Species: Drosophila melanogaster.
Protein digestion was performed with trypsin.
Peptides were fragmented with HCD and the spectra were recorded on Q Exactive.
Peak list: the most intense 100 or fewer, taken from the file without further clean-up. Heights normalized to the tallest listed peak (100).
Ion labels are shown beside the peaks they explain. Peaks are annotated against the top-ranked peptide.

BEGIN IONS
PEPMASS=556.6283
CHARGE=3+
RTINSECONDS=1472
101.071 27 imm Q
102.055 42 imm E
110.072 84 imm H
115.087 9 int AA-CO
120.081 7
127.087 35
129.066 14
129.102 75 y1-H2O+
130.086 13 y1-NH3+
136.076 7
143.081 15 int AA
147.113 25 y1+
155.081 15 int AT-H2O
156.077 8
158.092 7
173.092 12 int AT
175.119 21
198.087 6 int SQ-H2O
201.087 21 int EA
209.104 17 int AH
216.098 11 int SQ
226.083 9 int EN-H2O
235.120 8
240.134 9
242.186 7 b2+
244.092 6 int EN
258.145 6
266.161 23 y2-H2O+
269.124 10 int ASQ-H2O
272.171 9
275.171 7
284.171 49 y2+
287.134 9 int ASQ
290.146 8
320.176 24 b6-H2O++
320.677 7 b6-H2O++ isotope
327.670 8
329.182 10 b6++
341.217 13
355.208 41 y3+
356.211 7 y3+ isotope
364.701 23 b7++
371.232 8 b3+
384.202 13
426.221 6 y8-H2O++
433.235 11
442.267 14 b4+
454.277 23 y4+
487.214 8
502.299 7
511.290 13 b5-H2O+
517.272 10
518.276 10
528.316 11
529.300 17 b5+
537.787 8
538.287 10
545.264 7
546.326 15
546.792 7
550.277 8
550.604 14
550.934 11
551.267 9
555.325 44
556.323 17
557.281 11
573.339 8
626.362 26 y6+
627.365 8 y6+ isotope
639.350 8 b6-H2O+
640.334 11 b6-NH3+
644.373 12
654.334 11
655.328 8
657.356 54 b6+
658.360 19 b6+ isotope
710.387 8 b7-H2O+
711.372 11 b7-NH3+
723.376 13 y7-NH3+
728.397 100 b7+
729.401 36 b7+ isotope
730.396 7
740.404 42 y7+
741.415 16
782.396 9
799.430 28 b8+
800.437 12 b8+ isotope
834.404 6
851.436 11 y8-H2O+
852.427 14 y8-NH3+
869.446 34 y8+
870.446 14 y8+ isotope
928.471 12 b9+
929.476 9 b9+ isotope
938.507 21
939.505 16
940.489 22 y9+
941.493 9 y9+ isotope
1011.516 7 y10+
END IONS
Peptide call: KLEASQAAENATVAHK (99%)
Mods: none
Intensity explained: 70%
Bonds covered: 13 of 15
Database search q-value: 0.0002
Species: Drosophila melanogaster
Residues the ladder does not order: K1-L2, A11-T12